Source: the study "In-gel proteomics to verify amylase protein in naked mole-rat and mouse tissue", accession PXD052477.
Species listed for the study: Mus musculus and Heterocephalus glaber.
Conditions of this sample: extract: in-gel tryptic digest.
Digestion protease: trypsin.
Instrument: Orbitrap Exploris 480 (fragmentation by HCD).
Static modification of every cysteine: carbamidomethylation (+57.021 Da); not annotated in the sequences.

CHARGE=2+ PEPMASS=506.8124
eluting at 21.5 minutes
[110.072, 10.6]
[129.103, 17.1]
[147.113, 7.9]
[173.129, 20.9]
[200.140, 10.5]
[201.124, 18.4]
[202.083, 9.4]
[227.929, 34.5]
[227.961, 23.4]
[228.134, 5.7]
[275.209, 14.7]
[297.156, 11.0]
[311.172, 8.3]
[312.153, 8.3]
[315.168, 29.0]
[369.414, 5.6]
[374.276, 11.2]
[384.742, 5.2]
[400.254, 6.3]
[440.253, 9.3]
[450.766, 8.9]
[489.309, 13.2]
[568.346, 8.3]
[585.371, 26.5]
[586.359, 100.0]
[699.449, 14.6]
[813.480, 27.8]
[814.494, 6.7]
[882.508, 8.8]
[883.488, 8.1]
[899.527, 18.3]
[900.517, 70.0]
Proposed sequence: ISNLPNVKK 0.99
Modifications: none
Calculated monoisotopic mass: 1011.6077 Da
From protein: Glutathione S-transferase (LOC101714852, G5BC72)
Protein's organism: Heterocephalus glaber
Peak assignments: y1-18 = 129.10, y1 = 147.11, a2 = 173.13, b2 = 201.12, y2 = 275.21, b3-18 = 297.16, internal PNV = 311.17, b3 = 315.17, y3 = 374.28, y5-17 = 568.35, y5 = 585.37, y8-17 = 882.51, y8 = 899.53